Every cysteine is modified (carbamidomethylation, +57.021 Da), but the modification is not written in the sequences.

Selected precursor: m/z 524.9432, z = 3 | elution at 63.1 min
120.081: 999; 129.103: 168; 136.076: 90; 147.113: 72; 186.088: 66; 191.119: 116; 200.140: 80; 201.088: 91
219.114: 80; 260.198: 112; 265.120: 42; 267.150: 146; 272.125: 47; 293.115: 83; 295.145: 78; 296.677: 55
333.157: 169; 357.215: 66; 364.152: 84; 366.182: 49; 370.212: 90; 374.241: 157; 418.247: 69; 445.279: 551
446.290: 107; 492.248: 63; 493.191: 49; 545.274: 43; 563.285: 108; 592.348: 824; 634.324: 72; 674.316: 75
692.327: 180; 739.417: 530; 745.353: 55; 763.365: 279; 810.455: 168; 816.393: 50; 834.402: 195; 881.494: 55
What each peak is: imm F (120.081); y5 (592.348); y4 (445.279); y6 (739.417); b7 (763.365); b8 (834.402); b6 (692.327); FAN internal (333.157); y1-18 (129.103); y7 (810.455); y3 (374.241); FF-28 internal (267.150); AF-28 internal (191.119); y2 (260.198); b5 (563.285); EA internal (201.088); y6^2+ (370.212); imm Y (136.076); YEA internal (364.152); YE internal (293.115); b2 (200.140); AF internal (219.114); FF internal (295.145); b6-18 (674.316); y1 (147.113); AN internal (186.088); y3-17 (357.215); b4 (492.248); b7-18 (745.353); y8 (881.494); y5^2+ (296.677); b8-18 (816.393); YEAE internal (493.191); AFF internal (366.182); AEA internal (272.125); b5-18 (545.274); YE-28 internal (265.120)
Peptide: AKYEAEAAFFANLK
Conf.: 0.99
Modifications: none
Molecular formula: C74H109N17O21
Calculated mass: 1571.7984 Da
Explained intensity: 96%
Bond coverage: 11 of 13
Neutral mass: 1571.808 Da
Order taken from the database: A1-K2, Y3-E4

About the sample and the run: In terms of species, the sample is from Homo sapiens. The protease used was trypsin. Dissociation method: HCD.